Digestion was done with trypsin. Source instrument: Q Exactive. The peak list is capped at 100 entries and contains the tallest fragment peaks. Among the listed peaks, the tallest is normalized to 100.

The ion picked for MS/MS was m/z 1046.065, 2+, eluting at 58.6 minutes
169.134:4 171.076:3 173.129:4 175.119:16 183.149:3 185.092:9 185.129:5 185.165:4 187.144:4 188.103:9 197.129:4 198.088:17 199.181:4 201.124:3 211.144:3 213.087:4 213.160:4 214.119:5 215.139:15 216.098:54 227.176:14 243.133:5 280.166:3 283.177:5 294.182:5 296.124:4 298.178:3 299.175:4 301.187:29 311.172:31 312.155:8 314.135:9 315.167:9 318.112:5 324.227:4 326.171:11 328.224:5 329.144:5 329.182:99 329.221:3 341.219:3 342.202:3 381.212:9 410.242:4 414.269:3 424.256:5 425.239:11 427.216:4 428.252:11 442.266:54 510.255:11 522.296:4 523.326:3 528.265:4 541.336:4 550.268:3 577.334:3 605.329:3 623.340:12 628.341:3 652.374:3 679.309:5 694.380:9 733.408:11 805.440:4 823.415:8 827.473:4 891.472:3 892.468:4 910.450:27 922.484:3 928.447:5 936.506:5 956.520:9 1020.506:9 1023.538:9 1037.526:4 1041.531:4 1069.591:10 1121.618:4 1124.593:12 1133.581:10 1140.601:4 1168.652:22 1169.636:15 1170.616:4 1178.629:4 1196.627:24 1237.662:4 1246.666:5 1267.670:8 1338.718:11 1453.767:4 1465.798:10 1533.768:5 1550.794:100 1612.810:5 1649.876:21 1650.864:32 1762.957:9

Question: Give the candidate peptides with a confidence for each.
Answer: NTLIVPDTLTLSEALESFK
Confidence: 99%

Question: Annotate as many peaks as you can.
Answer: 169.134 [int(VP-CO)], 173.129 [int(LS-CO)], 185.092 [int(PD-CO)], 185.129 [int(AL)], 185.165 [int(IV-CO)], 187.144 [int(TL-CO)], 188.103 [a2], 197.129 [int(VP)], 198.088 [b2-H2O], 199.181 [int(LI-CO)], 201.124 [int(LS)], 213.087 [int(PD)], 213.160 [int(IV)], 215.139 [int(TL)], 216.098 [b2], 227.176 [int(LI)], 243.133 [int(LE)], 294.182 [y2], 296.124 [int(PDT-H2O)], 301.187 [a3], 311.172 [b3-H2O], 312.155 [b3-NH3], 314.135 [int(PDT)], 328.224 [int(TLI)], 329.182 [b3], 381.212 [y3], 414.269 [a4], 424.256 [b4-H2O], 425.239 [b4-NH3], 427.216 [int(PDTL)], 442.266 [b4], 510.255 [y4], 523.326 [b5-H2O], 528.265 [int(PDTLT)], 541.336 [b5], 605.329 [y5-H2O], 623.340 [y5], 694.380 [y6], 823.415 [y7], 910.450 [y8], 1023.538 [y9], 1124.593 [y10], 1237.662 [y11], 1338.718 [y12], 1533.768 [y14-NH3], 1550.794 [y14], 1649.876 [y15], 1762.957 [y16]

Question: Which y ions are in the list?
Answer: y2, y3, y4, y5, y6, y7, y8, y9, y10, y11, y12, y14, y15 and y16.

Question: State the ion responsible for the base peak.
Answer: It is y14 at m/z 1550.794: the last 14 residues (PDTLTLSEALESFK), charge 1+.

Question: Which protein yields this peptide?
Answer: Polyamine export protein (A6E75_01620, A0A2T9QDG7), residues 285 to 303; the same sequence is also encoded elsewhere (other genes: 1).

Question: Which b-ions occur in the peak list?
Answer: b2, b3, b4 and b5.